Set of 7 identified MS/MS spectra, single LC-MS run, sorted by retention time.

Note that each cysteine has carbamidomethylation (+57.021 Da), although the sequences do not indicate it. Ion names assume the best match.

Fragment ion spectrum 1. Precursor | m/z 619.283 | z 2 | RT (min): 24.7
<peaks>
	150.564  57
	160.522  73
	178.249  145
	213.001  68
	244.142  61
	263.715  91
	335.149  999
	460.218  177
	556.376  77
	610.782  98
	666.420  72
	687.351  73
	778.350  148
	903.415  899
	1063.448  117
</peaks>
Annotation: 244.142: b2, 335.149: y2, 460.218: b4, 610.782: parent-NH3^2+, 687.351: b6, 778.350: y6, 903.415: b8, 1063.448: b9
Peptide call: SRTDNLTDCR
Assignment confidence: secure, 99%
Also possible: none found
Modified residues: only the fixed ones
Backbone bonds with an ion: 5 of 9
Species: Caenorhabditis elegans
Measured neutral mass: 1236.551 Da

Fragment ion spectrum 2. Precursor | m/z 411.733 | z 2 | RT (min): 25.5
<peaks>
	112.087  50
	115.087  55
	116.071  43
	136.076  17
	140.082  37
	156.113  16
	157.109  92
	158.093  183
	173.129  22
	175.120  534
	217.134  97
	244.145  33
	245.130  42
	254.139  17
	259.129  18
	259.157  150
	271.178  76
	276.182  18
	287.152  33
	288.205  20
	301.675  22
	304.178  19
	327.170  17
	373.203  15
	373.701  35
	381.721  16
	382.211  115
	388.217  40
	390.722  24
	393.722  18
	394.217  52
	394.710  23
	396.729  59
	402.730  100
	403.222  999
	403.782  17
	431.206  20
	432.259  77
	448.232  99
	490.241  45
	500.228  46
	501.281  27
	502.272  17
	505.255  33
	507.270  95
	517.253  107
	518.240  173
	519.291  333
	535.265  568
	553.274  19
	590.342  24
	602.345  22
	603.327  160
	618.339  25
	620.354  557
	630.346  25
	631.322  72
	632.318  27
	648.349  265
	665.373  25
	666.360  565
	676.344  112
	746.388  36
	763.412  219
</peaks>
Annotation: 112.087: imm. R-NH3, 157.109: y1-H2O, 158.093: y1-NH3, 175.120: y1, 259.129: b5-H2O^2+, 271.178: y2-NH3, 276.182: a2, 287.152: b2-NH3, 288.205: y2, 304.178: b2, 373.203: b3-H2O, 402.730: parent-H2O^2+, 403.222: parent-NH3^2+, 431.206: b4-NH3, 432.259: y4, 448.232: b4, 501.281: y5-H2O, 507.270: a5, 517.253: b5-H2O, 518.240: b5-NH3, 519.291: y5, 535.265: b5, 620.354: a6, 631.322: b6-NH3, 648.349: b6, 666.360: y6
Peptide call: RFSGSIR
Assignment confidence: secure, 99%
Also possible: none found
Modified residues: none
Backbone bonds with an ion: 6 of 6
Measured neutral mass: 821.451 Da

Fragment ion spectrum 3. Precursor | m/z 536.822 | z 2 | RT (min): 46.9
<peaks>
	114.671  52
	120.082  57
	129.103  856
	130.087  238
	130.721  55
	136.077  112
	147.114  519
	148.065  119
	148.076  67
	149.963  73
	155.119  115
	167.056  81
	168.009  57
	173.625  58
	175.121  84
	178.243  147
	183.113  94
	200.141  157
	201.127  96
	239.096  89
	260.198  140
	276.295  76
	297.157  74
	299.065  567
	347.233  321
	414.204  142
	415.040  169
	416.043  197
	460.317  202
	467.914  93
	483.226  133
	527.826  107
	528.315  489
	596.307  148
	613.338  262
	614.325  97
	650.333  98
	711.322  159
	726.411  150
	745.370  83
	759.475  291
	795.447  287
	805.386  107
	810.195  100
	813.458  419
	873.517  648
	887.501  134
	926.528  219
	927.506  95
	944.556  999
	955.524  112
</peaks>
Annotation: 129.103: y1-H2O, 130.087: y1-NH3, 147.114: y1, 183.113: b2-NH3, 200.141: b2, 201.127: internal-LS, 260.198: y2, 297.157: b3-NH3, 347.233: y3, 414.204: internal-NGEI, 460.317: y4, 483.226: b5-NH3, 527.826: parent-H2O^2+, 528.315: parent-NH3^2+, 596.307: b6-NH3, 613.338: b6, 726.411: b7, 759.475: y7, 795.447: b8-H2O, 813.458: b8, 873.517: y8, 926.528: b9, 927.506: y9-NH3, 944.556: y9
Peptide call: KANGEILSIK
Assignment confidence: secure, 99%
Also possible: none found
Modified residues: none
Backbone bonds with an ion: 7 of 9
Species: Caenorhabditis elegans
Measured neutral mass: 1071.629 Da

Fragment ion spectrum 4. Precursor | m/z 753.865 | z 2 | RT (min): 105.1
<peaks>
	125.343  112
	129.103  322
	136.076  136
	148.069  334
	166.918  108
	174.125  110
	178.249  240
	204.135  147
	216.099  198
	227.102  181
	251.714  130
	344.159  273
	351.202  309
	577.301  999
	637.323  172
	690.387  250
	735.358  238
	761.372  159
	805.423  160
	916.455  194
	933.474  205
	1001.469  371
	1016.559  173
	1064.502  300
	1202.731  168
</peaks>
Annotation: 129.103: y1-H2O, 204.135: y2, 216.099: b2, 227.102: internal-PE, 344.159: b3, 351.202: y3, 577.301: y5, 637.323: y11-H2O^2+, 690.387: y6, 805.423: y7, 916.455: y8-NH3, 933.474: y8
Peptide call: TNQVMQDIPEFGK
Assignment confidence: secure, 99%
Also possible: none found
Modified residues: none
Backbone bonds with an ion: 8 of 12
Species: Caenorhabditis elegans
Measured neutral mass: 1505.715 Da

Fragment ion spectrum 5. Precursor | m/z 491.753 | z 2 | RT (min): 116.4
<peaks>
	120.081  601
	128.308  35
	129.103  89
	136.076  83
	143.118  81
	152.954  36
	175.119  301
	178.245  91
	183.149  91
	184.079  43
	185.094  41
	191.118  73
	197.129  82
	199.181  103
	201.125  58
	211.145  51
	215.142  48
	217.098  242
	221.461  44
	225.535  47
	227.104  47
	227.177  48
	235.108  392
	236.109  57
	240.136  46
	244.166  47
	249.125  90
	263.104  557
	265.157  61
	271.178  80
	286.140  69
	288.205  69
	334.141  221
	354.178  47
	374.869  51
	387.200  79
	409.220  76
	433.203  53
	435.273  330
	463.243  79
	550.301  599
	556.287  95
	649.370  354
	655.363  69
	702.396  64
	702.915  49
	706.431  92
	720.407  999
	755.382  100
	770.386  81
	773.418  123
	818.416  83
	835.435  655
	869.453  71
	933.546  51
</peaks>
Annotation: 120.081: imm. F, 175.119: y1, 235.108: a2, 263.104: b2, 271.178: y2-NH3, 286.140: internal-DAV, 288.205: y2, 334.141: b3, 409.220: y7-H2O^2+, 435.273: y3, 550.301: y4, 649.370: y5, 702.396: y6-H2O, 720.407: y6, 818.416: y7-NH3, 835.435: y7
Peptide call: FDAVDFIR
Assignment confidence: secure, 99%
Also possible: none found
Modified residues: none
Backbone bonds with an ion: 7 of 7
Species: Caenorhabditis elegans
Measured neutral mass: 981.491 Da

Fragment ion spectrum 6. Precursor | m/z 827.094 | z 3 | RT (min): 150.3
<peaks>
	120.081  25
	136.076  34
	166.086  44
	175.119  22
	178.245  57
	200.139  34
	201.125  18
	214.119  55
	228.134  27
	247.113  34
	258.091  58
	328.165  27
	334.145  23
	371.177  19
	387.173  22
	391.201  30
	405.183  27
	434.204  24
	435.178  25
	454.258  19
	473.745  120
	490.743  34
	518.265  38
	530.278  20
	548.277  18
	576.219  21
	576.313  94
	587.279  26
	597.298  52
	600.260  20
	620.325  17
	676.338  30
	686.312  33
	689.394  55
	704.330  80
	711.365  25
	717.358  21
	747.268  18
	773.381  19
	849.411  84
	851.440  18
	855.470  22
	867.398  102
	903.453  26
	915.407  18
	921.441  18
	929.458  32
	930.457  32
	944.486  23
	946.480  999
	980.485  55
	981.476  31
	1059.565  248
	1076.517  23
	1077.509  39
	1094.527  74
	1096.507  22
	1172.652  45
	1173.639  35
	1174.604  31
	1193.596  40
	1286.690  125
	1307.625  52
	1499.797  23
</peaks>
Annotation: 136.076: imm. Y, 175.119: y1, 200.139: internal-LN-CO, 214.119: internal-NV, 228.134: internal-LN, 247.113: b2, 258.091: internal-PC, 328.165: internal-NVN, 334.145: b3, 371.177: internal-LPC, 387.173: b4-H2O, 391.201: internal-YLN, 405.183: b4, 473.745: y9^2+, 518.265: b5, 530.278: y10^2+, 576.313: y6, 676.338: a7, 686.312: b7-H2O, 689.394: y7, 704.330: b7, 849.411: y8, 867.398: b8, 929.458: y9-NH3, 930.457: y9-NH3 13C, 944.486: y17-NH3^2+, 946.480: y9, 980.485: b9, 1059.565: y10, 1076.517: b10-H2O, 1077.509: b10-NH3, 1094.527: b10, 1172.652: y11, 1193.596: b11, 1286.690: y12, 1307.625: b12, 1499.797: y14
Peptide call: VM[+15.9949]SALGEYLNVNILPCIGGTSVR
Assignment confidence: secure, 99%
Also possible: none found
Modified residues: oxidation on M2
Backbone bonds with an ion: 16 of 22
Species: Caenorhabditis elegans
Measured neutral mass: 2478.260 Da

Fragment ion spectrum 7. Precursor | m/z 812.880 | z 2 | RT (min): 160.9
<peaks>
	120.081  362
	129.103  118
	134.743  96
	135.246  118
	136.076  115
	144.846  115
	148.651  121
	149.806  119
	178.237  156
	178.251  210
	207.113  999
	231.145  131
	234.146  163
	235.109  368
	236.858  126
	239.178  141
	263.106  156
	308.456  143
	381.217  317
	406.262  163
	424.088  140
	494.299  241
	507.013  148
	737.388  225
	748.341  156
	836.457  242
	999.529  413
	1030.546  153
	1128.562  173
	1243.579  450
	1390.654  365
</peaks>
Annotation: 120.081: imm. F, 129.103: y1-H2O, 136.076: imm. Y, 207.113: a2, 234.146: y2, 235.109: b2, 263.106: internal-FD, 381.217: y3, 494.299: y4, 737.388: y6, 836.457: y7, 999.529: y8, 1128.562: y9, 1243.579: y10, 1390.654: y11
Peptide call: SFFDEYVNELFSK
Assignment confidence: secure, 99%
Also possible: none found
Modified residues: none
Backbone bonds with an ion: 9 of 12
Species: Caenorhabditis elegans
Measured neutral mass: 1623.745 Da

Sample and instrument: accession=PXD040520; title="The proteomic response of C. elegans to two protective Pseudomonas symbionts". Organism: Caenorhabditis elegans. Enzymatic digestion was performed using trypsin. Which instrument and fragmentation? Orbitrap Fusion Lumos and HCD.